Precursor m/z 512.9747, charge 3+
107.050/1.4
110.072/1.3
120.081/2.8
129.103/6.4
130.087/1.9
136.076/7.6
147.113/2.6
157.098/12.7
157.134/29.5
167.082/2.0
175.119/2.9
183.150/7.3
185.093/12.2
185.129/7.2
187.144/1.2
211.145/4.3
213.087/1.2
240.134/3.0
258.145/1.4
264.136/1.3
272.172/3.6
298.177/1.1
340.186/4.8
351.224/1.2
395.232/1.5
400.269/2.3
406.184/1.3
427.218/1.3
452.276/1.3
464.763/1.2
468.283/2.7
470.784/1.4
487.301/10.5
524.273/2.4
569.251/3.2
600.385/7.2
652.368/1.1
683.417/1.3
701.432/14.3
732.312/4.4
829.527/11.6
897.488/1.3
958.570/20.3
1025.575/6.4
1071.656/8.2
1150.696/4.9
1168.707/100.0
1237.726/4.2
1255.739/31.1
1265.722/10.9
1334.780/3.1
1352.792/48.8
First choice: ALPSPIEKTISKPR, 0.99
Modified residues: none | Formula: C69H121N19O20 | Monoisotopic mass: 1535.9035 Da | Mass error: -0.8 ppm | Backbone bonds with an ion: 12 of 13 | Observed mass: 1535.902 Da | Order not fixed by the main ion series: A1-L2
Peak labels:
107.050/1.4 (?)
110.072/1.3 (?)
120.081/2.8 (?)
129.103/6.4 (?)
130.087/1.9 (?)
136.076/7.6 (?)
147.113/2.6 (?)
157.098/12.7 (internal PS-CO)
157.134/29.5 (a2)
167.082/2.0 (internal PS-H2O)
175.119/2.9 (y1)
183.150/7.3 (internal LP-CO)
185.093/12.2 (internal PS)
185.129/7.2 (b2)
187.144/1.2 (?)
211.145/4.3 (internal LP)
213.087/1.2 (?)
240.134/3.0 (internal EK-H2O)
258.145/1.4 (internal EK)
264.136/1.3 (?)
272.172/3.6 (y2)
298.177/1.1 (internal LPS)
340.186/4.8 (internal PIE)
351.224/1.2 (y6^2)
395.232/1.5 (internal LPSP)
400.269/2.3 (y3)
406.184/1.3 (?)
427.218/1.3 (internal SPIE)
452.276/1.3 (?)
464.763/1.2 (?)
468.283/2.7 (internal PIEK)
470.784/1.4 (y8-H2O^2)
487.301/10.5 (y4)
524.273/2.4 (internal PSPIE)
569.251/3.2 (?)
600.385/7.2 (y5)
652.368/1.1 (internal PSPIEK)
683.417/1.3 (y6-H2O)
701.432/14.3 (y6)
732.312/4.4 (?)
829.527/11.6 (y7)
897.488/1.3 (?)
958.570/20.3 (y8)
1025.575/6.4 (?)
1071.656/8.2 (y9)
1150.696/4.9 (y10-H2O)
1168.707/100.0 (y10)
1237.726/4.2 (y11-H2O)
1255.739/31.1 (y11)
1265.722/10.9 (?)
1334.780/3.1 (y12-H2O)
1352.792/48.8 (y12)

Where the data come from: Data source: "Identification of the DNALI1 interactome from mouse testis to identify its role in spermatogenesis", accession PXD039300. Sampled organism(s): Mus musculus. Sample details: material: testis; genotype: wild type; treatment: anti-DNALI1 immunoprecipitation; extract: anti-DNALI1 immunoprecipitate; method: Orbitrap Fusion HCD DDA. Digestion protease: trypsin. Fragment m/z values are singly charged equivalents where a charge could be assigned, and as recorded otherwise.